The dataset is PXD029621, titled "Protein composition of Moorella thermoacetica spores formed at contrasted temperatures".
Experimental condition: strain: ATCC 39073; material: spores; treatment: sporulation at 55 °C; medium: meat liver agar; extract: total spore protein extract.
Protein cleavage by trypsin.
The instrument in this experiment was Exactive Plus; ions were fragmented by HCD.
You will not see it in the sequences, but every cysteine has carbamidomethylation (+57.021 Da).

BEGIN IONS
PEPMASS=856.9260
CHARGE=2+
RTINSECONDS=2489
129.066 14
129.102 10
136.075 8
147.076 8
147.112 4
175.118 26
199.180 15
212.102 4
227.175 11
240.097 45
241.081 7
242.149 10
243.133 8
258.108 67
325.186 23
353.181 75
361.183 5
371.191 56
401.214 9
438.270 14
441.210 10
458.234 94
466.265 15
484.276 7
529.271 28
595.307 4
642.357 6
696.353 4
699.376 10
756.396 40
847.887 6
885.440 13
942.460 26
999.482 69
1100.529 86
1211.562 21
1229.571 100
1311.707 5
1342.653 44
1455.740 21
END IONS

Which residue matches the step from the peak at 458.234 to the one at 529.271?
Gap of 71.037 observed, consistent with residue mass 71.037 for alanine (A).

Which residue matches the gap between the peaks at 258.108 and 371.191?
Difference 113.083, in line with leucine or isoleucine (L/I) (residue mass 113.084).

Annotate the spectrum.
y1	175.118
y3	361.183
y4	458.234
y5	529.271
y6	642.357
y7	699.376
y8	756.396
y9	885.440
y10	942.460
y11	999.482
y12	1100.529
y13	1229.571
y14	1342.653
y15	1455.740
b2	258.108
b3	371.191
b4	484.276
y4-NH3	441.210
y13-H2O	1211.562
b2-H2O	240.097
b2-NH3	241.081
b3-H2O	353.181
b4-H2O	466.265
b5-H2O	595.307
b6-H2O	696.353
internal LI-CO	199.180
internal LI	227.175
internal QL	242.149
internal IE	243.133

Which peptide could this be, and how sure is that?
* EQLIETGGEGGLAPGER 99%

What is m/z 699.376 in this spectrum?
m/z 699.376 is y7: the last 7 residues (GLAPGER), charge 1+.

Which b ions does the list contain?
b2, b3 and b4.